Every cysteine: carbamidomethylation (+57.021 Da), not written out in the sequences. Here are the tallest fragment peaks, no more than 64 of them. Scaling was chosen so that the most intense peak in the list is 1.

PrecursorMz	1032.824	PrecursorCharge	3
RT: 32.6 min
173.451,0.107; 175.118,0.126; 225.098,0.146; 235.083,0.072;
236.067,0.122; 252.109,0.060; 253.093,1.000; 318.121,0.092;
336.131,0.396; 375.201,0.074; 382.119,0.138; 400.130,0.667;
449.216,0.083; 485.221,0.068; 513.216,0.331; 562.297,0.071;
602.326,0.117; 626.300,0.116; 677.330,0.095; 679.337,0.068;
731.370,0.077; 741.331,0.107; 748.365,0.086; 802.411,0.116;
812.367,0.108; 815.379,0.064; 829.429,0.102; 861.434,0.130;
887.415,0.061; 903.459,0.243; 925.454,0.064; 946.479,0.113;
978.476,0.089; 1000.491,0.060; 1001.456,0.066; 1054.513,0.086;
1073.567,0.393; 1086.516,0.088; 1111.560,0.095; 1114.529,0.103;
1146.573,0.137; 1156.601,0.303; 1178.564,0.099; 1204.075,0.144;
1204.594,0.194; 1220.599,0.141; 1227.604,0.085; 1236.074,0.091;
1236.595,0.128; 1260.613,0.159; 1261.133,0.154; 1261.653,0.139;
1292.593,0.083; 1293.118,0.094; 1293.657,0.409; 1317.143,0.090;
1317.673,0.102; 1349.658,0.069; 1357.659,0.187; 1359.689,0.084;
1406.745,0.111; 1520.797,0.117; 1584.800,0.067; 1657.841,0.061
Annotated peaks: 175.118 y1, 375.201 y3, 602.326 y5, 731.370 y6, 802.411 y7, 903.459 y8, 1073.567 y10, 1220.599 y11, 1357.659 y12, 679.337 y12^2, 1584.800 y14, 861.434 y15^2, 978.476 y17^2, 1086.516 y19^2, 1178.564 y21^2, 1236.074 y22^2, 253.093 b2, 400.130 b3, 513.216 b4, 626.300 b5, 741.331 b6, 812.367 b7, 925.454 b8, 1156.601 y11-CH4SO, 1293.657 y12-CH4SO, 1406.745 y13-CH4SO, 1520.797 y14-CH4SO, 1657.841 y15-CH4SO, 829.429 y15-CH4SO^2, 946.479 y17-CH4SO^2, 1054.513 y19-CH4SO^2, 1146.573 y21-CH4SO^2, 235.083 b2-H2O, 336.131 b3-CH4SO, 382.119 b3-H2O, 449.216 b4-CH4SO, 677.330 b6-CH4SO, 748.365 b7-CH4SO, 225.098 a2, 485.221 a4, 252.109 int. HN
First choice: DHM[Oxidation]ILDALTDAYHNIHM[Oxidation]GITAENIAER (0.99)
Mods: oxidation on M3 and oxidation on M17
Elemental formula: C131H206N38O45S2
Backbone bonds with an ion: 19 of 26
Protein match: Acetyl-CoA C-acetyltransferase (atoB, D5RE94)
Residues: 142-168
Measured neutral mass: 3095.450 Da

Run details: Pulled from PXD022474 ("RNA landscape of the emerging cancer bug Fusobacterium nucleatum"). Derived from Fusobacterium nucleatum subsp. nucleatum ATCC 23726. The sample: strain: ATCC 23726. Peptides were produced with trypsin as the protease. Spectra were acquired by HCD fragmentation; the instrument was Orbitrap Fusion.